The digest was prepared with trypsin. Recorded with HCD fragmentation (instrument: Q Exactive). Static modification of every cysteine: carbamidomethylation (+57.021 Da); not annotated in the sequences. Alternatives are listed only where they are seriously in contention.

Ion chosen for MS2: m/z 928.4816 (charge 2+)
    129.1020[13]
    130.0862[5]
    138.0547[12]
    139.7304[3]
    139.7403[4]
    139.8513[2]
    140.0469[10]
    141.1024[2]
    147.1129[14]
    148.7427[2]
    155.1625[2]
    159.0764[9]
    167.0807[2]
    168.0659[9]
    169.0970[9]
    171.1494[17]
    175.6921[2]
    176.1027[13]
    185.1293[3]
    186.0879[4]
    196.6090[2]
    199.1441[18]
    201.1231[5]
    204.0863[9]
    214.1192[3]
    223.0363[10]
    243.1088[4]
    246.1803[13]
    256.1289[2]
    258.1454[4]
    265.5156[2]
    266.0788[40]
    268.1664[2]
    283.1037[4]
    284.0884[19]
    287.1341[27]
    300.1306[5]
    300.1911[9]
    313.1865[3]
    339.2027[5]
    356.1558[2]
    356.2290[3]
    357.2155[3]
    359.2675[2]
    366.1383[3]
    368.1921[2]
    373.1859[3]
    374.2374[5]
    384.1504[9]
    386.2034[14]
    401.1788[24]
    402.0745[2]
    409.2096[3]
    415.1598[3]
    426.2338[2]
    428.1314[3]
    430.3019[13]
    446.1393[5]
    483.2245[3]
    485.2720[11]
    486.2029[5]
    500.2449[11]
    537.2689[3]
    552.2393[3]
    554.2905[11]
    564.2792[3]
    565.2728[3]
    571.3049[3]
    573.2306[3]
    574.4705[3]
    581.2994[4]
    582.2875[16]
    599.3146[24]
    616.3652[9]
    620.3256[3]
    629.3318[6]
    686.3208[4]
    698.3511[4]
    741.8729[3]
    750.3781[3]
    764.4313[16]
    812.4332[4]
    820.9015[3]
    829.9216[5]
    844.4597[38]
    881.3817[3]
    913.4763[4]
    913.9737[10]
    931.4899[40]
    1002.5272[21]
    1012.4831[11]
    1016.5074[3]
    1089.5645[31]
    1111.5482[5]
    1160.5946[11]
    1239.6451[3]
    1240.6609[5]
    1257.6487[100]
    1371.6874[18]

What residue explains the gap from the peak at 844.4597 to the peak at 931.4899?
The residue mass of serine (S) is 87.0320, which matches the gap of 87.0302.

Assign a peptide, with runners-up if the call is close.
- VVTGQNPASASPMGEAIVK (99%)

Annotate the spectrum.
1257.65 is y13 | 931.49 is y9 | 844.46 is y8 | 1089.56 is y11 | 287.13 is internal-TGQ | 599.31 is b6 | 401.18 is internal-TGQN | 1002.53 is y10 | 1371.69 is y14 | 199.14 is b2 | 171.15 is a2 | 582.29 is b6-NH3 | 386.20 is internal-VTGQ | 147.11 is y1 | 129.10 is y1-H2O | 246.18 is y2 | 430.30 is y4 | 1160.59 is y12 | 485.27 is b5 | 616.37 is y6 | 300.19 is b3 | 169.10 is internal-PA | 159.08 is internal-TG | 629.33 is y13^2+ | 201.12 is internal-VT | 130.09 is y1-NH3 | 486.20 is internal-PMGEA | 339.20 is b4-H2O | 300.13 is internal-GQN | 186.09 is internal-GQ | 913.48 is y9-H2O | 581.30 is b6-H2O | 243.11 is internal-QN | 258.15 is internal-VTG | 1239.65 is y13-H2O | 741.87 is y15-NH3^2+ | 357.22 is b4 | 620.33 is y13-H2O^2+ | 750.38 is y15^2+ | 820.90 is y17-NH3^2+ | 185.13 is internal-AI | 141.10 is internal-PA-CO | 359.27 is y3 | 256.13 is internal-PAS

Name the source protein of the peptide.
DJ-1/PfpI domain-containing protein (NEMVEDRAFT_v1g231045, A7SWG9), residues 198 to 216; it is shared, with other genes numbering 1.